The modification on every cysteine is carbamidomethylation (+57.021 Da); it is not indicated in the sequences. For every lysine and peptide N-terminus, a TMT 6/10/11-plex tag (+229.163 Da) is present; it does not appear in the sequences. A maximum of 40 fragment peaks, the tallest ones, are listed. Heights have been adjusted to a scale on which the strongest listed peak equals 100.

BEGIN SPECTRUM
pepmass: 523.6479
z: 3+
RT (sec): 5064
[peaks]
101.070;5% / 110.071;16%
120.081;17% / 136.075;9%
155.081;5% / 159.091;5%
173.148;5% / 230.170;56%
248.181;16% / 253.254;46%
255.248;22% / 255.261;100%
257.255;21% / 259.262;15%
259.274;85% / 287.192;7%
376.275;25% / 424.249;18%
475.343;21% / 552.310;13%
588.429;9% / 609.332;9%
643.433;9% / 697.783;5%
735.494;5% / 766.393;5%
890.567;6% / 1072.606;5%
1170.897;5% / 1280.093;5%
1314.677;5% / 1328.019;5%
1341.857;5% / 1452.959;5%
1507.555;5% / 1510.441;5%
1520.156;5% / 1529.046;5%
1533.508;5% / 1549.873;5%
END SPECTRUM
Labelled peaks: 101.070: Imm-Q, 110.071: Imm-H, 120.081: Imm-F, 230.170: cleaved tag, 287.192: b1, 376.275: y1, 424.249: b2, 475.343: y2, 552.310: b3, 588.429: y3, 609.332: b4, 735.494: y4
Candidates: {"GHQGPGAFLVK": "confident, 99%"}
Formula: C67[13C]8H119N17[15N]2O17 | Monoisotopic mass: 1567.9240 Da | Intensity explained: 32% | Cleavages seen: 8 of 10 | Source protein: Leucyl aminopeptidase (MGAL_10B063438, A0A8B6EFR5) | Location: 458-468 | Organism: Mytilus galloprovincialis

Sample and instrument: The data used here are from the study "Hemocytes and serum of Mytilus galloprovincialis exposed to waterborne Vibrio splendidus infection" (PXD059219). The sample derives from Mytilus galloprovincialis. Hemolymph pools centrifuged into hemocytes and serum; urea/thiourea/CHAPS lysis, acetone precipitation, TCEP/IAA, trypsin digestion; TMT-10plex labelling (5 control, 5 infected), high-pH reversed-phase fractionation into 8 fractions; nanoLC-MS/MS on LTQ-Orbitrap Elite. Recorded for this sample: run type: fraction series; material: hemocytes; tmt mix: 5 control and 5 Vibrio splendidus infected pools; fraction: high pH fraction 8. The enzyme used for digestion was trypsin. Spectra were acquired on LTQ Orbitrap Elite.